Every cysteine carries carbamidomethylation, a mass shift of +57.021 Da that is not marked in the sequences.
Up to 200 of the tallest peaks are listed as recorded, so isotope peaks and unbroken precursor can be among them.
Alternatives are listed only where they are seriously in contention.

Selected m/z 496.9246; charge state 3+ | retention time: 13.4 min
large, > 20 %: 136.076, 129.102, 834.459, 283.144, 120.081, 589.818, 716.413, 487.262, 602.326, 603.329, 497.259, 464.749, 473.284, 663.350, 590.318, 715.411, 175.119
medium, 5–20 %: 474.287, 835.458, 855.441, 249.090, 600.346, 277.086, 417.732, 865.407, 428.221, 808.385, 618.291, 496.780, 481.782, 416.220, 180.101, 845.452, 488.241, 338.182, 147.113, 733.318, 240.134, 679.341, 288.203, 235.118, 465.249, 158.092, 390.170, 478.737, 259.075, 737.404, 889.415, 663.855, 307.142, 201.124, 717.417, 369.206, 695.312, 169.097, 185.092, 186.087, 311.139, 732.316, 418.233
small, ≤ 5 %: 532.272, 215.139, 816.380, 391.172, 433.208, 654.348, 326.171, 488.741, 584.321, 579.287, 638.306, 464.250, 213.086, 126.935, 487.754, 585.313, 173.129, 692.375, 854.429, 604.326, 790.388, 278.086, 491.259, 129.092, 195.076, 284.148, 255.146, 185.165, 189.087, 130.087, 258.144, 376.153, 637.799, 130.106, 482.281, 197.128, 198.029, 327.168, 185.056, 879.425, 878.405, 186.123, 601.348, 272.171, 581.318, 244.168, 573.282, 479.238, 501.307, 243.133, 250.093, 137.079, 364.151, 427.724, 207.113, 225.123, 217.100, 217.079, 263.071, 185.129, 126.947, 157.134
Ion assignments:
120.081	imm(F)
136.076	imm(Y)
137.079	imm(Y) M+1
157.134	IA-CO internal
158.092	y1-NH3+
175.119	y1+
185.092	SP internal
185.129	IA internal
235.118	PH internal
240.134	EK-H2O internal
255.146	y2-NH3+
258.144	EK internal
272.171	y2+
283.144	a2+
284.148	a2+ M+1
311.139	b2+
364.151	FSE internal
369.206	y7++
416.220	y4+
417.732	y8++
418.233	y8++ M+1
481.782	y9++
482.281	y9++ M+1
487.262	y5+
589.818	y11++
590.318	y11++ M+1
600.346	y6+
601.348	y6+ M+1
654.348	y12-H2O++
663.350	y12++
663.855	y12++ M+1
737.404	y7+
834.459	y8+
835.458	y8+ M+1
889.415	b7+
Top hit: YFSEKPHIAGSPR (confident, 99%)
Modifications: none
Calculated mass: 1487.7521 Da
Precursor mass error: -0.1 ppm
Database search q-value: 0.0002
Measured neutral mass: 1487.752 Da

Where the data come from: The protease used was trypsin. Method used for fragmentation: HCD.